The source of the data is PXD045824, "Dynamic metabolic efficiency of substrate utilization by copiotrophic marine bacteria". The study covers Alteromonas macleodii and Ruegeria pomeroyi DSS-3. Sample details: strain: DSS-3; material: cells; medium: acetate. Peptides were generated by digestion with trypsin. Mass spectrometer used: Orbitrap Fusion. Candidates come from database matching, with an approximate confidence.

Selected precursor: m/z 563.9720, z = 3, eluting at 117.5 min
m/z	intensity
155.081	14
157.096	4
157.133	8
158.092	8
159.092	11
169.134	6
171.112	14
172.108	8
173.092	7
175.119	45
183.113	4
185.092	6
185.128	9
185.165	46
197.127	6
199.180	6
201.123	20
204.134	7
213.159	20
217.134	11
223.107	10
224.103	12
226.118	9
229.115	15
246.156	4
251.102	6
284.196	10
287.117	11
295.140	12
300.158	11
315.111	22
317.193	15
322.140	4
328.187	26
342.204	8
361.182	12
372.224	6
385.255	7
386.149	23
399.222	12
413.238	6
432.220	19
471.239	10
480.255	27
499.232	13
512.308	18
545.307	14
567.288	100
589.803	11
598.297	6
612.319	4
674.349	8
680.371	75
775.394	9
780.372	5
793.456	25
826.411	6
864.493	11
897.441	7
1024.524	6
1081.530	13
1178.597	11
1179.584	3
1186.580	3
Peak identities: y1 175.119; y2 246.156; y3 317.193; y4 480.255; y5 567.288; y6 680.371; y7 793.456; y8 864.493; y9 1024.524; y11 1178.597; y11++ 589.803; b2 213.159; b3 328.187; b5 512.308; b8 826.411; b9 897.441; y1-NH3 158.092; a2 185.165; int. PG 155.081; int. LA-CO 157.133; int. LS-H2O 183.113; int. LA 185.128; int. LS 201.123; int. SY-CO 223.107; int. APG 226.118; int. SY 251.102; int. PGC(cam) 315.111; int. SYA 322.140; int. LDL 342.204; int. APGC(cam) 386.149; int. LDLA 413.238; int. PGC(cam)AL 499.232; int. PGC(cam)ALL 612.319
Proposed peptide: VLDLAPGC(cam)ALLSYAAR - secure
Modified residues: carbamidomethylation on C8 | Elemental formula: C75H124N20O22S | Calculated mass: 1688.8920 Da | Backbone bonds with an ion: 12 of 15 | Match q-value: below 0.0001 | Species: Ruegeria pomeroyi | Observed mass: 1688.894 Da | Residues the ladder does not order: V1-L2, L4-A5, P6-G7
Probable co-eluting peptide: GLSPFPGAWTEIAGER/3 at m/z 563.29, with b2 171.112; y3 361.182; y4 432.220; y5 545.307; y6 674.349; y7 775.394; y11 1186.580